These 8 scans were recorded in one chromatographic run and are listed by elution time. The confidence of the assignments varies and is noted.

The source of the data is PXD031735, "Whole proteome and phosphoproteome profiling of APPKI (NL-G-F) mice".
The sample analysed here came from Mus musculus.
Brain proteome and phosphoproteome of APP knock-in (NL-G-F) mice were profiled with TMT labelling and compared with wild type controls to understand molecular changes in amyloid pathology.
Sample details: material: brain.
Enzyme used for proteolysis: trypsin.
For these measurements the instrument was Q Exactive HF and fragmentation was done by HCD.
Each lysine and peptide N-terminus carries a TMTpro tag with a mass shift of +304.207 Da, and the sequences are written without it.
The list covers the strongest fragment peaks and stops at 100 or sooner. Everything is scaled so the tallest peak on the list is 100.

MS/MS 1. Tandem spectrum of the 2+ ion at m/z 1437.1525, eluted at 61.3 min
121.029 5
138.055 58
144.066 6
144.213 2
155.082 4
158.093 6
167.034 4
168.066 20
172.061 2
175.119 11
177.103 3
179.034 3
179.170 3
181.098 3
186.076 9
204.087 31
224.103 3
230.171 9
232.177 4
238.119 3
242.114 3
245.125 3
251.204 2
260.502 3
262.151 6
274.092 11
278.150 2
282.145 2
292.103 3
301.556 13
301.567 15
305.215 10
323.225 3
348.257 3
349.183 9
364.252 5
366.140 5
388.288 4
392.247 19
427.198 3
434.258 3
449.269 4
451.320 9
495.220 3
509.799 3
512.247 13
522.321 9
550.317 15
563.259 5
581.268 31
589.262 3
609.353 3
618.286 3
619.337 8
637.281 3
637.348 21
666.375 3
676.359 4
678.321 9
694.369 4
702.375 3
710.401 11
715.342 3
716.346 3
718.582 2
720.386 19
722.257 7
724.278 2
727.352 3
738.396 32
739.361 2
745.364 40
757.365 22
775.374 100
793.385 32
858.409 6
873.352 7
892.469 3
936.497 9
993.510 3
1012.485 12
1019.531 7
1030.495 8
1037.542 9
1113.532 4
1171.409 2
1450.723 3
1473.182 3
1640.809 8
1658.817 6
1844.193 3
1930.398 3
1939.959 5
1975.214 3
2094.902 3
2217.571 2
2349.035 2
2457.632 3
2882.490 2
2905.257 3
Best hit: SGTSTPTTPGSTAIT(+79.97)PGTPPS(+79.97)YSSR with an M+1 precursor (0.90)
Theoretical neutral mass: 2871.2901 Da | Order not fixed by the main ion series: P6-T7, P9-T18, P19-S21
Peak labels: 155.082: internal PG, 158.093: y1-NH3, 175.119: y1, 224.103: internal PGS-H2O, 242.114: internal PGS, 245.125: y2-NH3, 262.151: y2, 305.215: whole tag, 349.183: y3, 364.252: a1, 366.140: internal AIT(+79.97), 392.247: b1, 449.269: b2, 495.220: y4-NH3, 512.247: y4, 522.321: a3, 550.317: b3, 581.268: y5-H3PO4, 609.353: a4, 619.337: b4-H2O, 637.348: b4, 678.321: y6-H3PO4, 710.401: a5, 720.386: b5-H2O, 738.396: b5, 775.374: y7-H3PO4, 873.352: y7, 936.497: b7, 1019.531: b8-H2O, 1030.495: y10-H3PO4, 1037.542: b8

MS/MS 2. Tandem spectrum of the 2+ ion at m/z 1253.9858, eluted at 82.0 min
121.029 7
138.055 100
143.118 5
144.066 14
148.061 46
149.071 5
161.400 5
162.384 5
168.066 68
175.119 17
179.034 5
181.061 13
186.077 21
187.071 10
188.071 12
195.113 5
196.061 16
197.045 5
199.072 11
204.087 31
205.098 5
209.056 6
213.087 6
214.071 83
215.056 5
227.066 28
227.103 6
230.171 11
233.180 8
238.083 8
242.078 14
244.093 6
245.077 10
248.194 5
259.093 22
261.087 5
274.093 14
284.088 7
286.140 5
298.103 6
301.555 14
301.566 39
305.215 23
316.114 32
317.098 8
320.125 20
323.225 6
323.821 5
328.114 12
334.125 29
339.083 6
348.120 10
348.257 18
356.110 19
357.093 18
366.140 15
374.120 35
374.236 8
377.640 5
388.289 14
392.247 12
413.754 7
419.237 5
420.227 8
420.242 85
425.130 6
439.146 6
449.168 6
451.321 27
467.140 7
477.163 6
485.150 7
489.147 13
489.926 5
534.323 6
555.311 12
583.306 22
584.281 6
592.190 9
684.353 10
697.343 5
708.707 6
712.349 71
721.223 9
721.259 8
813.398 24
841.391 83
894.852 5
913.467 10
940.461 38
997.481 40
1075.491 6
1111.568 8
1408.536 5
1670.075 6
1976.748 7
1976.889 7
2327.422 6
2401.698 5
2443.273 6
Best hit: DYEEVGIDS(+79.97)YEDEDEGEE with an M+1 precursor (0.85); something else (0.15)
Theoretical neutral mass: 2504.9441 Da | Order not fixed by the main ion series: I7-E15, G16-E17
Peak labels: 148.061: y1, 259.093: y2-H2O, 286.140: internal EVG, 305.215: whole tag, 316.114: y3-H2O, 334.125: y3, 356.110: internal EDE-H2O, 374.120: internal EDE, 392.247: a1, 420.242: b1, 489.147: internal EDED, 555.311: a2, 583.306: b2, 684.353: a3, 712.349: b3, 813.398: a4, 841.391: b4, 940.461: b5, 997.481: b6

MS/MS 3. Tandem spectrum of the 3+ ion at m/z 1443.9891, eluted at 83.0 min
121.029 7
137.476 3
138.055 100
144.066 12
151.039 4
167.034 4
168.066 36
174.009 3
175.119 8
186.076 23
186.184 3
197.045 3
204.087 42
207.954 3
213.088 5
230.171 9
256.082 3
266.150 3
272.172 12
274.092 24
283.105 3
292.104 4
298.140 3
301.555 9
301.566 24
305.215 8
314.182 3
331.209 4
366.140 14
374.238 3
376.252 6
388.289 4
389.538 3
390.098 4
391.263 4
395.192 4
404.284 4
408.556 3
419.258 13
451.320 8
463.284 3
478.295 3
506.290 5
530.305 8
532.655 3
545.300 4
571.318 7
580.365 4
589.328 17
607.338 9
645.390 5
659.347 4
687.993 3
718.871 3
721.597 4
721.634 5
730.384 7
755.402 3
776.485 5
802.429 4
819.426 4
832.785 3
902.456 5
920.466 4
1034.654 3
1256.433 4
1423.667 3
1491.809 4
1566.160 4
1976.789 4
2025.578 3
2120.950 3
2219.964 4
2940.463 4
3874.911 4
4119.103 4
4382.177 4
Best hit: NSTPSEPDS(+79.97)GQGPPAEEEEGEEEAAKEEAEAQGVR with an M+1 precursor (0.80); NSTPS(+79.97)EPDSGQGPPAEEEEGEEEAAKEEAEAQGVR with an M+1 precursor (0.05)
Peak labels (top candidate): 175.119: y1, 305.215: whole tag, 314.182: y3-NH3, 331.209: y3, 391.263: a1, 419.258: b1, 478.295: a2, 506.290: b2, 530.305: y5, 589.328: b3-H2O, 607.338: b3, 659.347: y6, 730.384: y7, 902.456: b6-H2O, 920.466: b6, 1491.809: y11

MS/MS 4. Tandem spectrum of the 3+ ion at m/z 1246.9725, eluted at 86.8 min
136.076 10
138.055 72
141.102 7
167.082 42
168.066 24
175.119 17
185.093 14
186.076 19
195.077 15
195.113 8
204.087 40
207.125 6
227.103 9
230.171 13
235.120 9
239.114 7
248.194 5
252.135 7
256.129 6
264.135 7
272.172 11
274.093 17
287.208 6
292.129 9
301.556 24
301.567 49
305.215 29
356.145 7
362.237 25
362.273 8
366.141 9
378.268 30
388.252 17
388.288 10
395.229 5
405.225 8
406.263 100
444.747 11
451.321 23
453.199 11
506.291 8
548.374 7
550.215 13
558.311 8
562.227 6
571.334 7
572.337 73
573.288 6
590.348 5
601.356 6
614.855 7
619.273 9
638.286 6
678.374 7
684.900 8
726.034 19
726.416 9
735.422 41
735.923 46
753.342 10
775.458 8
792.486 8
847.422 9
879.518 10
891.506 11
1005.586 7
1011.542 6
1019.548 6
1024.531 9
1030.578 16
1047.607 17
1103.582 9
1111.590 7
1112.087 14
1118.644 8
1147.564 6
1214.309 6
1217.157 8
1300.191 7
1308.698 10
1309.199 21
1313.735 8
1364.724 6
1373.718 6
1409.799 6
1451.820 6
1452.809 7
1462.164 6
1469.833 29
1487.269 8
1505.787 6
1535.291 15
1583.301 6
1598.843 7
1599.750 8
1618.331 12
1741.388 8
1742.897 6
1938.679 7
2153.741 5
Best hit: TPSPPEEPS(+79.97)PLPSPTASPN(+0.98)HTLAPASPAPVRPR with an M+1 precursor (0.85); something else (0.15)
Theoretical neutral mass: 3736.8786 Da | Order not fixed by the main ion series: P2-S3, P4-L11, P12-S13, P14-N19, H20-L22, P24-A25, P27-R31
Peak labels: 175.119: y1, 256.129: internal ASP, 272.172: y2, 305.215: whole tag, 356.145: internal PEE, 378.268: a1, 395.229: internal PLPS, 406.263: b1, 453.199: internal PPEE, 572.337: b3-H2O, 590.348: b3, 726.416: y14-H2O++, 735.422: y14++, 735.923: y14++ M+1, 775.458: y7-NH3, 792.486: y7, 879.518: y8, 1019.548: y20++, 1024.531: b7-H2O, 1030.578: y10-NH3, 1047.607: y10, 1111.590: y22++, 1112.087: y22++ M+1, 1118.644: y11, 1451.820: y14-H2O, 1452.809: y14-NH3, 1469.833: y14

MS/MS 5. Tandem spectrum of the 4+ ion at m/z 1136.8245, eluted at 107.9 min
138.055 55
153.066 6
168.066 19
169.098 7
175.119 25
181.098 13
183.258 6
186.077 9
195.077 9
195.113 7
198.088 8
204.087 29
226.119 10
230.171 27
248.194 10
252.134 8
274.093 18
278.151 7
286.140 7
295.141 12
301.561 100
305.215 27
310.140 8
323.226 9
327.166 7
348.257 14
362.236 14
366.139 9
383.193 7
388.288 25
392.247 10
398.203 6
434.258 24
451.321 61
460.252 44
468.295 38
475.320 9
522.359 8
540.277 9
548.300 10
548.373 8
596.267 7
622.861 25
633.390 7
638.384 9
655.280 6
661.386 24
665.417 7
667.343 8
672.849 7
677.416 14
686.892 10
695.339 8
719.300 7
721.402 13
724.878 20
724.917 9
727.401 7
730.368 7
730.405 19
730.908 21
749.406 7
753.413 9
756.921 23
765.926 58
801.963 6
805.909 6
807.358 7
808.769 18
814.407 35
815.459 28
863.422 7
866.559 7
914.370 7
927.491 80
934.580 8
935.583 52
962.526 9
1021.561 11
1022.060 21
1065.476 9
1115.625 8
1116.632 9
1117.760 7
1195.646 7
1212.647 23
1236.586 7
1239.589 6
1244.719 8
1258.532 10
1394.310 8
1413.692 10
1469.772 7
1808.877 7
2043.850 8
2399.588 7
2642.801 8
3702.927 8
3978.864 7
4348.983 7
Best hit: EKS(+79.97)PPDQSAVPNT(+79.97)PPSTPVKLEEDLPQEPTSR with an M+1 precursor (0.85); something else (0.15)
Theoretical neutral mass: 4542.2754 Da | Order not fixed by the main ion series: S3-T13, P14-T17, P18-K20, L21-D24, P26-E28, P29-S31
Peak labels: 175.119: y1, 286.140: internal PST, 305.215: whole tag, 310.140: internal PPD, 383.193: internal PPST, 434.258: b1, 460.252: y4, 468.295: b3-H3PO4++, 596.267: internal PPDQSA, 622.861: b6-H3PO4++, 686.892: b7-H3PO4++, 730.405: b8-H3PO4++, 730.908: b8-H3PO4++ M+1, 765.926: b9-H3PO4++, 805.909: b9-H2O++, 808.769: y19+++, 814.407: y7, 815.459: b10-H3PO4++, 866.559: b2, 927.491: y8, 935.583: b3-H3PO4, 1021.561: y15++, 1022.060: y15++ M+1, 1212.647: y19++, 1244.719: b6-H3PO4, 1413.692: y12

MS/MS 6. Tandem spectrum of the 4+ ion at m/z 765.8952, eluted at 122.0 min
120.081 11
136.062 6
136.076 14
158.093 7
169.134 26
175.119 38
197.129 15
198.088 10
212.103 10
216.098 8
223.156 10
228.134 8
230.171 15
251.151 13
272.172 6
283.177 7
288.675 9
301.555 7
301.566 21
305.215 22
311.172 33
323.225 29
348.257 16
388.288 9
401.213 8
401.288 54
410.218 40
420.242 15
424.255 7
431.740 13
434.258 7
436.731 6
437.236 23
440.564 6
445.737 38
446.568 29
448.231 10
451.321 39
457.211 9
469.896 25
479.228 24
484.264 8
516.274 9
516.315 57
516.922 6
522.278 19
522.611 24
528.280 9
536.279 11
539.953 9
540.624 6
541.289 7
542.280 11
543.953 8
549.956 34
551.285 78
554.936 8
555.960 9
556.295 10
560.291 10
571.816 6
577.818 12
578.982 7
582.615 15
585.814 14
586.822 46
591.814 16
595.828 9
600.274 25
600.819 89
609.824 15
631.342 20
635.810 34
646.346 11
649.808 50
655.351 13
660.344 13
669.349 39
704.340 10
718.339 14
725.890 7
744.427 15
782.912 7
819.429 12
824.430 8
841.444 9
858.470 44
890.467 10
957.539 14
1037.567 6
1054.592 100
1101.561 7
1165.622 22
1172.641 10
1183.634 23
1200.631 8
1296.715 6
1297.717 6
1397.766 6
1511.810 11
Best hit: DRSSS(+79.97)APNVHINTIEPVNIDDLIR with an M+1 precursor (0.50); DRSS(+79.97)SAPNVHINTIEPVNIDDLIR with an M+1 precursor (0.40); DRS(+79.97)SSAPNVHINTIEPVNIDDLIR with an M+1 precursor (0.10)
Peak labels (top candidate): 158.093: y1-NH3, 169.134: internal PV-CO, 175.119: y1, 197.129: internal PV, 198.088: internal NT-H2O, 212.103: internal PN, 216.098: internal NT, 223.156: internal HI-CO, 228.134: internal IN, 251.151: internal HI, 288.675: b2++, 305.215: whole tag, 311.172: internal PNV, 401.288: y3, 410.218: b5-H3PO4++, 420.242: b1, 424.255: internal PVNI, 445.737: b6-H3PO4++, 448.231: internal PNVH, 479.228: b10+++, 516.315: y4, 516.922: b11+++, 551.285: b8-H3PO4++, 554.936: b12+++, 600.274: b8++, 600.819: b9-H3PO4++, 631.342: y5, 646.346: b3-NH3, 649.808: b9++, 669.349: b10-H3PO4++, 718.339: b10++, 725.890: b11-H3PO4++, 744.427: y6, 782.912: b12-H3PO4++, 819.429: b5-H3PO4, 841.444: y7-NH3, 858.470: y7, 890.467: b6-H3PO4, 957.539: y8, 1037.567: y9-NH3, 1054.592: y9, 1165.622: y10-H2O, 1183.634: y10, 1200.631: b9-H3PO4, 1296.715: y11, 1297.717: y11 M+1, 1397.766: y12, 1511.810: y13

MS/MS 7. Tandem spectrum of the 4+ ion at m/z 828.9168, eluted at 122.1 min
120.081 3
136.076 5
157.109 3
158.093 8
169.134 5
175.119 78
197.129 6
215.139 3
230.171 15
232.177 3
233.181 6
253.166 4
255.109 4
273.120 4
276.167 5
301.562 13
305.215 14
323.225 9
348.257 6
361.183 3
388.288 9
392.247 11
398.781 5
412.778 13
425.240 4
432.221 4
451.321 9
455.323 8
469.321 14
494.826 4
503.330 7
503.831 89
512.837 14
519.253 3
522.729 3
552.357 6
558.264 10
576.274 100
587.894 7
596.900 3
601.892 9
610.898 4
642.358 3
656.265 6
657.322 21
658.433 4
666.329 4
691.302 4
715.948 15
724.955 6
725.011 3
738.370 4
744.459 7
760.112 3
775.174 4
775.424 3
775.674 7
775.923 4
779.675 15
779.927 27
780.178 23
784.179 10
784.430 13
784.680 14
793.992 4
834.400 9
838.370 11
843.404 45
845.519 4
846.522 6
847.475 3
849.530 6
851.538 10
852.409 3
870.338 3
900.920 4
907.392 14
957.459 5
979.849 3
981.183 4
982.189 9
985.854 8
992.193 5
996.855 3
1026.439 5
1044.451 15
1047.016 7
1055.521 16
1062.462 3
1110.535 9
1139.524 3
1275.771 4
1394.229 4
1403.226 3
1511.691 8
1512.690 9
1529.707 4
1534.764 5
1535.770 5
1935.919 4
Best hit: SKLS(+79.97)PVLDGVSELRHS(+79.97)FDGSAADR with an M+1 precursor (0.98)
Theoretical neutral mass: 3310.6245 Da | Order not fixed by the main ion series: S4-S16, A22-D23
Peak labels: 120.081: Imm-F, 157.109: y1-H2O, 158.093: y1-NH3, 169.134: internal PV-CO, 175.119: y1, 197.129: internal PV, 273.120: y2-NH3, 305.215: whole tag, 361.183: y3, 392.247: b1, 412.778: b2++, 425.240: internal PVLD, 432.221: y4, 469.321: b3++, 503.831: b4-H3PO4++, 519.253: y5, 522.729: y10-H3PO4++, 552.357: b5-H3PO4++, 558.264: y6-H2O, 576.274: y6, 601.892: b6-H3PO4++, 657.322: y12-H3PO4++, 658.433: b7-H3PO4++, 691.302: y7, 715.948: b8-H3PO4++, 744.459: b9-H3PO4++, 793.992: b10-H3PO4++, 838.370: y8, 843.404: y16-H3PO4++, 900.920: y17-H3PO4++, 907.392: y9-H3PO4, 957.459: y18-H3PO4++, 1044.451: y10-H3PO4, 1055.521: y20-H3PO4++, 1529.707: y14-H3PO4

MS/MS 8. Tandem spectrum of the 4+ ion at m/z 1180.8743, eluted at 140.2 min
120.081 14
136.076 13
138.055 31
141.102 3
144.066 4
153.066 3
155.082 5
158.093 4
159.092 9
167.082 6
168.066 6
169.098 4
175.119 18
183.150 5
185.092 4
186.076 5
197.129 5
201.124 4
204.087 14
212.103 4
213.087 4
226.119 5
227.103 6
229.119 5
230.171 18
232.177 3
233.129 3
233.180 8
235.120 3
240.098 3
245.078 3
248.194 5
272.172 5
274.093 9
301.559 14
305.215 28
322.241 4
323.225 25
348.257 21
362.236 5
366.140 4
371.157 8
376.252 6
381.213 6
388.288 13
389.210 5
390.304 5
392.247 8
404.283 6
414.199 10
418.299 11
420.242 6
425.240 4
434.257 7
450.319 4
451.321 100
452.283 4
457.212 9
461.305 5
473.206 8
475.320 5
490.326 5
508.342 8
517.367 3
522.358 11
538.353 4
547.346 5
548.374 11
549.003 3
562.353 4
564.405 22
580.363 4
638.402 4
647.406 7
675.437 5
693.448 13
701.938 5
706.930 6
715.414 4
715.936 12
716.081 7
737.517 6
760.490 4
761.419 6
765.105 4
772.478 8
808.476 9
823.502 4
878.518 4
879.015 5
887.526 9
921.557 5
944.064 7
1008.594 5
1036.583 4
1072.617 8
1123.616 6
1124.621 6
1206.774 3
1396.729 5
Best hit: KIENISHLTELQEFWM(+15.99)NDNLLESWSDLDELK with an M+2 precursor (0.90)
Theoretical neutral mass: 4717.4407 Da | Order not fixed by the main ion series: I2-E3, Q12-E13, F14-E22, S23-W24
Peak labels: 120.081: Imm-F, 159.092: Imm-W, 305.215: whole tag, 451.321: y1, 490.326: b3++, 547.346: b4++, 549.003: b9+++, 564.405: y2, 638.402: b6-H2O++, 647.406: b6++, 675.437: y3-H2O, 693.448: y3, 706.930: b7-H2O++, 715.414: b13+++, 715.936: b7++, 737.517: b1, 772.478: b8++, 808.476: y4, 878.518: b10-H2O++, 879.015: b10-NH3++, 887.526: b10++, 921.557: y5, 944.064: b11++, 1036.583: y6, 1072.617: b13++, 1123.616: y7, 1124.621: y7 M+1, 1206.774: b5, 1396.729: y9